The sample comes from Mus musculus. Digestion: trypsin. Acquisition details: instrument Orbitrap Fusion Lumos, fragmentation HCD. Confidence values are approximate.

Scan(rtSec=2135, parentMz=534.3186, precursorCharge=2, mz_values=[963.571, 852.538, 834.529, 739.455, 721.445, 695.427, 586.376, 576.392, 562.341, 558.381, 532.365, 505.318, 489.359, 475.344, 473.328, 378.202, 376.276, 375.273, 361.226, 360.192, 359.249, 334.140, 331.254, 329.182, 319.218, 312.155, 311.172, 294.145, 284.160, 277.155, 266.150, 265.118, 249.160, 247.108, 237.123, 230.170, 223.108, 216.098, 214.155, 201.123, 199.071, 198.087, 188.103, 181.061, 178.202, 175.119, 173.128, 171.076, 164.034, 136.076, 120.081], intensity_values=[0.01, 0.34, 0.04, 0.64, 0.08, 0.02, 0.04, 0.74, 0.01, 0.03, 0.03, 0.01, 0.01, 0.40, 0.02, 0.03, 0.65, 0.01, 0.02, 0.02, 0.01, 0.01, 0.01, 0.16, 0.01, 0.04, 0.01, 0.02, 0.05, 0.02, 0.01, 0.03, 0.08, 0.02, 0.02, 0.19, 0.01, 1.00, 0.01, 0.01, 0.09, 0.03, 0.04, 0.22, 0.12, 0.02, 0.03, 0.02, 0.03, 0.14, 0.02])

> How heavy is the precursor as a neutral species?
1066.623 Da, i.e. (m/z − 1.00728) × 2.

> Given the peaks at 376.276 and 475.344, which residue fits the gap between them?
Observed 99.068, residue mass 99.068, matched to valine (V).

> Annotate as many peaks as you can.
376.276 -> y1, 475.344 -> y2, 576.392 -> y3, 739.455 -> y4, 852.538 -> y5, 216.098 -> b2, 329.182 -> b3, 359.249 -> y1-NH3, 558.381 -> y3-H2O, 721.445 -> y4-H2O, 361.226 -> y4-H2O++, 834.529 -> y5-H2O, 963.571 -> y6-NH3, 198.087 -> b2-H2O, 199.071 -> b2-NH3, 311.172 -> b3-H2O, 312.155 -> b3-NH3, 188.103 -> a2, 173.128 -> internal TV-CO, 201.123 -> internal TV, 237.123 -> internal YT-CO, 247.108 -> internal YT-H2O, 249.160 -> internal LY-CO, 265.118 -> internal YT, 277.155 -> internal LY, 360.192 -> internal LYT-H2O, 378.202 -> internal LYT, 136.076 -> imm Y, 230.170 -> tag ion

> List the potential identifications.
SQLYTVK[+229.1629] 99%

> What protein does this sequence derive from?
Delta(14)-sterol reductase LBR (Lbr, Q3U9G9), residues 34 to 40.

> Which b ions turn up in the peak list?
b2 and b3.